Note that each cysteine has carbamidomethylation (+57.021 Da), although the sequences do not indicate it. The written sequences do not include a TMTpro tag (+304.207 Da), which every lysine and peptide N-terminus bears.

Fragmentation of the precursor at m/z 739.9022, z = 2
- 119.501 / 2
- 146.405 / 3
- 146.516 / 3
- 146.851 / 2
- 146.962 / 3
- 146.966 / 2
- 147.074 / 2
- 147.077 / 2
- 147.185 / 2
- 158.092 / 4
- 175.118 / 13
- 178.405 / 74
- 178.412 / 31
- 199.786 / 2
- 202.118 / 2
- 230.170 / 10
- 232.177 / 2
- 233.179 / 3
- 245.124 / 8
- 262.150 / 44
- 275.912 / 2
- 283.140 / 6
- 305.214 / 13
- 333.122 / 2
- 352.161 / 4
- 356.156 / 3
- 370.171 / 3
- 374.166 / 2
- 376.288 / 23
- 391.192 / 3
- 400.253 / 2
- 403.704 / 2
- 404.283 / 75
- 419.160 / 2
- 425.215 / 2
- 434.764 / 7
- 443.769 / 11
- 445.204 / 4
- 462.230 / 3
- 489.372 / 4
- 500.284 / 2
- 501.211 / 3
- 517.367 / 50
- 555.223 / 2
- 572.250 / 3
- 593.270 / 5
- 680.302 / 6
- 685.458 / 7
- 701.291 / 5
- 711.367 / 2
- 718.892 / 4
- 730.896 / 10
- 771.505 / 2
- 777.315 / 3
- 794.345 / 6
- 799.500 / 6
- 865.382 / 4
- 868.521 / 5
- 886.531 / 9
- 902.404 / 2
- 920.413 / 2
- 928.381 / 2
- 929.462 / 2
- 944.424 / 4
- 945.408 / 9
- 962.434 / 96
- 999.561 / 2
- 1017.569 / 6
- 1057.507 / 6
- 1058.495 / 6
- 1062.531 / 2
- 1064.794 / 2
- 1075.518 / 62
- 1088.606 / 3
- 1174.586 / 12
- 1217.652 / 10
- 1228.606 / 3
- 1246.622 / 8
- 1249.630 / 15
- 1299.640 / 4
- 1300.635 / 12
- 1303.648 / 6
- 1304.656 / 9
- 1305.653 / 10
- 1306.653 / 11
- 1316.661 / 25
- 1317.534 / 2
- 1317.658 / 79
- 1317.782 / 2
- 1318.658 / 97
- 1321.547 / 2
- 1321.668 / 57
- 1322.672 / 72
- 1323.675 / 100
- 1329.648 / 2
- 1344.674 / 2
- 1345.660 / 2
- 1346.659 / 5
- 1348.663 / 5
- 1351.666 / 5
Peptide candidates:
* VLPANSMAESR - 99%
Theoretical neutral mass: 1477.7884 Da; Precursor mass error: +1.0 ppm; Bond coverage: 10 of 10; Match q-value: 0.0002; Protein: Plasma membrane calcium-transporting ATPase 4 (ATP2B4, P23634); Taxon: Homo sapiens; Precursor neutral mass: 1477.790 Da; Order taken from the database: none
Fragment matches: 158.092 y1-17, 175.118 y1, 245.124 y2-17, 262.150 y2, 283.140 internal PAN, 305.214 tag ion, 333.122 internal NSM, 370.171 internal PANS, 374.166 y3-17, 376.288 a1, 391.192 y3, 404.283 b1, 419.160 internal SMAE, 445.204 y4-17, 462.230 y4, 489.372 a2, 501.211 internal PANSM, 517.367 b2, 572.250 internal PANSMA, 593.270 y5, 680.302 y6, 685.458 b4, 730.896 precursor-18^2, 771.505 a5, 777.315 y7-17, 794.345 y7, 799.500 b5, 865.382 y8, 868.521 b6-18, 886.531 b6, 944.424 y9-18, 945.408 y9-17, 962.434 y9, 999.561 b7-18, 1017.569 b7, 1057.507 y10-18, 1058.495 y10-17, 1075.518 y10, 1088.606 b8, 1217.652 b9

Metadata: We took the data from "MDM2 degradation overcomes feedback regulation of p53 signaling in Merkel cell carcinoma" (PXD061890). Sample organism: Homo sapiens. Digested with trypsin. Measured on Orbitrap Fusion Lumos (HCD).